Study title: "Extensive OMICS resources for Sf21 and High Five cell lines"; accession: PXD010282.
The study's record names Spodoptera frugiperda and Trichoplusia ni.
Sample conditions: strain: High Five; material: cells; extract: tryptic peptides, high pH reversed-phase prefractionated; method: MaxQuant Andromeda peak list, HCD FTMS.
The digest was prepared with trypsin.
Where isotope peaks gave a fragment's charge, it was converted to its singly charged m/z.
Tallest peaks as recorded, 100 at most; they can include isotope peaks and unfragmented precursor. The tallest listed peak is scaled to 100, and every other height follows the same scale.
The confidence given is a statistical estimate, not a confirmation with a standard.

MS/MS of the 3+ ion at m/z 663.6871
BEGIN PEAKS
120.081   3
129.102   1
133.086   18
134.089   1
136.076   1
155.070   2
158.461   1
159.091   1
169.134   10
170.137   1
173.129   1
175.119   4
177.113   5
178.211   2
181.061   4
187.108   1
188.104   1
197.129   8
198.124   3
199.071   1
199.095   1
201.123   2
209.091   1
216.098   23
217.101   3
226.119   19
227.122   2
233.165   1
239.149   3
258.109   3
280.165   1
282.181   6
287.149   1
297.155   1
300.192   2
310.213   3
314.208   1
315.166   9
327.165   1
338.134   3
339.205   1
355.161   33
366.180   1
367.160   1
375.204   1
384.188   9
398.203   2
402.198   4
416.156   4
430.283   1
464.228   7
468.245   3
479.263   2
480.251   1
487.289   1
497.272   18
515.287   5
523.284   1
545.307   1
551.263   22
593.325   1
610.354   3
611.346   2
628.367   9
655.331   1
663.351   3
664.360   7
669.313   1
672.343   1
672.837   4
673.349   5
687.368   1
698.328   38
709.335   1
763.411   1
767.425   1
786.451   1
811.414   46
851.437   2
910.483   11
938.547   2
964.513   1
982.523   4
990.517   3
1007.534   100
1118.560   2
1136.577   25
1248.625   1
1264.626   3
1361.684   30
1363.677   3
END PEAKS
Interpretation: SQVSIIPQEPVLFSGTMR
Reliability: firm, 99%
PTMs: none | Molecular formula: C88H145N23O27S | Calculated monoisotopic mass: 1988.0401 Da | Taxon: Trichoplusia ni
Matched peaks:
- y9, 1007.534
- y7, 811.414
- y6, 698.328
- internal-PQE, 355.161
- y12, 1361.684
- y10, 1136.577
- b2, 216.098
- y5, 551.263
- internal-PQ, 226.119
- b5-18, 497.272
- y8, 910.483
- internal-PV-28, 169.134
- b6, 628.367
- b4-18, 384.188
- b3, 315.166
- internal-PV, 197.129
- y4, 464.228
- internal-VSI-18, 282.181
- b5, 515.287
- y1, 175.119
- b4, 402.198
- y12-17(2+), 672.837
- b9, 982.523
- b6-18, 610.354
- internal-QE, 258.109
- internal-IPQE, 468.245
- internal-PVL, 310.213
- imm F, 120.081
- internal-PQ-28, 198.124
- b2 isotope, 217.101
- y11, 1264.626
- y9-17, 990.517
- b6-17, 611.346
- internal-PQ isotope, 227.122
- internal-VSI, 300.192
- y10-18, 1118.560
- internal-SI, 201.123
- a2, 188.104
- internal-SII, 314.208
- internal-SI-28, 173.129
- b2-17, 199.071
- y12-18(2+), 672.343
- a5, 487.289
- internal-IPQ, 339.205
- b3-18, 297.155
- b9-18, 964.513
- internal-VS, 187.108
- internal-PV-28 isotope, 170.137